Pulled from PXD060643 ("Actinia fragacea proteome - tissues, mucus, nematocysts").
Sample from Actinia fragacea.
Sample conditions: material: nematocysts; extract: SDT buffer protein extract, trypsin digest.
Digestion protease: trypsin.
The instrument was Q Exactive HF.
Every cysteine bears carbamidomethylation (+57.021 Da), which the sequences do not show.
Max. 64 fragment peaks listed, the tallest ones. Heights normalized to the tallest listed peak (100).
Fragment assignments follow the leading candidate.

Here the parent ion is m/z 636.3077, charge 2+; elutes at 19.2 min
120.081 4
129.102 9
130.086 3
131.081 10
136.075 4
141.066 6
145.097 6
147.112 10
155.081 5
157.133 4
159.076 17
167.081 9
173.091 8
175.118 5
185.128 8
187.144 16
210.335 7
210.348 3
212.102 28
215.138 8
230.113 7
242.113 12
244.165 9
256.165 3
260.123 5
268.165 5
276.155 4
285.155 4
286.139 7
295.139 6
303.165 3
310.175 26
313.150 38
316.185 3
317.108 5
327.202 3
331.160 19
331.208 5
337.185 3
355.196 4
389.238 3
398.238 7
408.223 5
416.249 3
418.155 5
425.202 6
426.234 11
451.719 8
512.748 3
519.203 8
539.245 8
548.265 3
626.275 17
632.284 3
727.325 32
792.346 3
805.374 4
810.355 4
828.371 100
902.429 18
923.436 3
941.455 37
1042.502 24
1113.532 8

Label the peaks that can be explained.
y1 +K 147.112, y2 +Y 310.175, y3 +D 425.202, y4 +N 539.245, y5 +S 626.275, y6 +T 727.325, y7 +T 828.371, y8 +I 941.455, y9 +T 1042.502, y10 +A 1113.532, b2 +AS 159.076, b3 +A 230.113, b4 +T 331.160, y1-H2O 129.102, y1-NH3 130.086, y7-H2O 810.355, y8-H2O 923.436, y9-H2O(2+) 512.748, y10-H2O(2+) 548.265, b2-H2O 141.066, b3-H2O 212.102, b4-H2O 313.150, b5-H2O 426.234, a2 131.081, a4 303.165, internal AT-CO 145.097, internal AT-H2O 155.081, internal AT 173.091, internal TI-CO 187.144, internal TI 215.138, internal SAT-H2O 242.113, internal SAT 260.123, internal TIT 316.185, internal SND 317.108, internal TSND 418.155, immonium Y 136.075

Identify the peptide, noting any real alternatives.
ASATITTSNDYK, 99%

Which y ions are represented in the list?
y1, y2, y3, y4, y5, y6, y7, y8, y9 and y10.

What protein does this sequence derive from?
Metalloendopeptidase (LOC116288656, A0A6P8H7W8, Actinia tenebrosa), residues 519 to 530.

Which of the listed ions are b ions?
b2, b3 and b4.